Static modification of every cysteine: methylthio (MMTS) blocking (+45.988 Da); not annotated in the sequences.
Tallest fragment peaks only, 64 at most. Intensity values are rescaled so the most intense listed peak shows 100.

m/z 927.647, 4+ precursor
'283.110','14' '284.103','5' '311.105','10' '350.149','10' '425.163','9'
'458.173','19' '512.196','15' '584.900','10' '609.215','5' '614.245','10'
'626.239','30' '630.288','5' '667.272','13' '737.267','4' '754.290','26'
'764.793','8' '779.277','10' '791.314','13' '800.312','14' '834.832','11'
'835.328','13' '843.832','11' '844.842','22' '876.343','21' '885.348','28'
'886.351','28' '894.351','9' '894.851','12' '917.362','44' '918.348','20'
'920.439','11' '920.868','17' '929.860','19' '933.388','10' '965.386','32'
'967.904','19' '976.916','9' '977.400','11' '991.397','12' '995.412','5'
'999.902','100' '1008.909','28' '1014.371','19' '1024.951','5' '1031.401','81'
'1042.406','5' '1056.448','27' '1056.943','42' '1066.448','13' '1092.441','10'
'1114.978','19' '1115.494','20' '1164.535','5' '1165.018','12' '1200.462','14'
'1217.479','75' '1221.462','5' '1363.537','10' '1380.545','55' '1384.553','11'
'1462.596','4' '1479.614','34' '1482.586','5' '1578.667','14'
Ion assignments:
b19-H2O²⁺	999.902
y8	1031.401
y9	1217.479
y10	1380.545
y7	917.362
b20-H2O²⁺ M+1	1056.943
y11	1479.614
b18²⁺	965.386
y5	626.239
b19²⁺	1008.909
b16-H2O²⁺	885.348
b20-H2O²⁺	1056.448
y6	754.290
b17²⁺	929.860
b21²⁺	1114.978
y8-NH3	1014.371
b3	458.173
b17-H2O²⁺	920.868
y4	512.196
y9-NH3	1200.462
a2	283.110
y12	1578.667
b14²⁺	800.312
b14-H2O²⁺	791.314
b15-H2O²⁺ M+1	835.328
b16²⁺ M+1	894.851
b15²⁺	843.832
b15-H2O²⁺	834.832
int(YW)	350.149
b2	311.105
b12-CH4SO	1363.537
b16²⁺	894.351
y3	425.163
b13²⁺	764.793
y5-NH3	609.215
y6-NH3	737.267
y11-NH3	1462.596
Match: M[+15.9949]YFLTAHHCGM[+15.9949]GTASTAASIVVYWNYQNSTCR
Match confidence: high
Elemental formula: C159H235N43O48S6; Monoisotopic mass: 3706.5594 Da; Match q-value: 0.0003; Residues whose order the peaks leave open: M1-Y2, L4-T13, T30-R32

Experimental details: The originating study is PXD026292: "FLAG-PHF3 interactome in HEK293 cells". The sample is from Homo sapiens. The protease here was trypsin. The instrument in this experiment was Q Exactive; ions were fragmented by HCD.